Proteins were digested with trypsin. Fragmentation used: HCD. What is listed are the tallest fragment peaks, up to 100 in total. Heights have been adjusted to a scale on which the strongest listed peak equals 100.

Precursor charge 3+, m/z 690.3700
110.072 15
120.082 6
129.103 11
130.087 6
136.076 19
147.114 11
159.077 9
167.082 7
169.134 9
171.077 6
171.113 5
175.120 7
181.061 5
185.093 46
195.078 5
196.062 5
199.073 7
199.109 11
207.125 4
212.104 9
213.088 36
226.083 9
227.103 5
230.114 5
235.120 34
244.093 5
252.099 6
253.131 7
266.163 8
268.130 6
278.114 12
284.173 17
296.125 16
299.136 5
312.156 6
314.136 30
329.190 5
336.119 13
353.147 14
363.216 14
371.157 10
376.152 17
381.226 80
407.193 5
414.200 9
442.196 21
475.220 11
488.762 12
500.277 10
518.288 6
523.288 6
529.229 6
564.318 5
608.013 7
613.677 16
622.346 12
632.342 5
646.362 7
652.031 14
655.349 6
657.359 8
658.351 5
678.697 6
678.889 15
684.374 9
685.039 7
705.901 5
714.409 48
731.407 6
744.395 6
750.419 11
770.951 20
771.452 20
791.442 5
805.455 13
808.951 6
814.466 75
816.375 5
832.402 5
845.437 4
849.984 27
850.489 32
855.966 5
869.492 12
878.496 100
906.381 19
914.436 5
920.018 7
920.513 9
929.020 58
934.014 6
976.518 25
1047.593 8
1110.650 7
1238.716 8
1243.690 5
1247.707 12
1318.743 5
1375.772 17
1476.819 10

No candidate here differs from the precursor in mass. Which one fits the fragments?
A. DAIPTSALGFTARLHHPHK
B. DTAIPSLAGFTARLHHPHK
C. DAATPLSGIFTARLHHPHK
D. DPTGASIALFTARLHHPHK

Option: D; peptide: DPTGASIALFTARLHHPHK. The b and y ions that match come to 7 for A, 7 for B, 9 for C and 19 for D.

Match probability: 0.90
Fragment matches: 147.114: y_1, 284.173: y_2, 381.226: y_3, 518.288: y_4, 655.349: y_5, 1243.690: y_10, 622.346: y_10^2+, 678.889: y_11^2+, 714.409: y_12^2+, 770.951: y_13^2+, 814.466: y_14^2+, 849.984: y_15^2+, 878.496: y_16^2+, 929.020: y_17^2+, 652.031: y_18^3+, 213.088: b_2, 314.136: b_3, 371.157: b_4, 442.196: b_5, 529.229: b_6, 129.103: y_1-H2O, 130.087: y_1-NH3, 266.163: y_2-H2O, 363.216: y_3-H2O, 500.277: y_4-H2O, 705.901: y_12-NH3^2+, 805.455: y_14-H2O^2+, 869.492: y_16-H2O^2+, 920.018: y_17-H2O^2+, 920.513: y_17-NH3^2+, 195.078: b_2-H2O, 296.125: b_3-H2O, 353.147: b_4-H2O, 185.093: a_2, 414.200: a_5, 684.374: precursor-H2O^3+, 159.077: TG internal, 171.113: PT-CO internal, 199.109: PT internal, 207.125: HP-CO internal, 212.104: TGA-H2O internal, 230.114: TGA internal, 235.120: HP internal, 110.072: imm(H), 120.082: imm(F), 771.452: y_13^2+ isotope, 850.489: y_15^2+ isotope